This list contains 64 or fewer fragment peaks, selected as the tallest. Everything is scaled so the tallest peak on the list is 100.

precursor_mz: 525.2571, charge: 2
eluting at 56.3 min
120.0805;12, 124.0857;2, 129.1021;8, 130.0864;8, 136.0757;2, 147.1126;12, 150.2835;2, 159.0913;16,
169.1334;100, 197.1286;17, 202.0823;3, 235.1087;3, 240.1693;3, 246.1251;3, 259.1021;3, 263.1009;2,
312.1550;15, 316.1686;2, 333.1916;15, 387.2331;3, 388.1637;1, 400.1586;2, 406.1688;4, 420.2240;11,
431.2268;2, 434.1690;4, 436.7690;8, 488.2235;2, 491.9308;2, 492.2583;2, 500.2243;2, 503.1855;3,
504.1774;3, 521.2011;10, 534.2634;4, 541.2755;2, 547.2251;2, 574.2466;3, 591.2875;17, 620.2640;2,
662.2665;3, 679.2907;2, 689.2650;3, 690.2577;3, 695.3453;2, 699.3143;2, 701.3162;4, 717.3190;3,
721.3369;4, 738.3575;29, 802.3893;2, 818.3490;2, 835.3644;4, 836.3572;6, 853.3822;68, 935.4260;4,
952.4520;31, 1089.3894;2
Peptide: PVDFGNSWK
Reliability: 99%
Other contenders: none found
Chemical formula: C49H68N12O14; Theoretical neutral mass: 1048.4978 Da; Cleavages seen: 8 of 8; From protein: von Willebrand factor (VWF, P04275); Location: 1018-1026; Measured neutral mass: 1048.500 Da; Cleavage: one end was not made by the enzyme; Order not fixed by the main ion series: none
Peak annotations:
imm. F: 120.0805
y1-H2O: 129.1021
y1-NH3: 130.0864
y1: 147.1126
imm. W: 159.0913
a2: 169.1334
b2: 197.1286
internal NS: 202.0823
internal DF-CO: 235.1087
internal GNS: 259.1021
internal DF: 263.1009
b3: 312.1550
y2-NH3: 316.1686
y2: 333.1916
internal NSW: 388.1637
internal FGNS: 406.1688
y3: 420.2240
internal DFGN: 434.1690
y4: 534.2634
y5: 591.2875
b7-H2O: 699.3143
b7: 717.3190
y6: 738.3575
y7-H2O: 835.3644
y7-NH3: 836.3572
y7: 853.3822
y8-NH3: 935.4260
y8: 952.4520

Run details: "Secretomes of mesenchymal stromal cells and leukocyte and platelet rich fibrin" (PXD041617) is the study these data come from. The sample was taken from Homo sapiens. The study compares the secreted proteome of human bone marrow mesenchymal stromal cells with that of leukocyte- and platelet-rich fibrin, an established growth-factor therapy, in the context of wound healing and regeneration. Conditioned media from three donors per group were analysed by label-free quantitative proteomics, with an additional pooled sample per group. The proteins underwent trypsin digestion. Recorded with HCD fragmentation (instrument: LTQ Orbitrap Elite).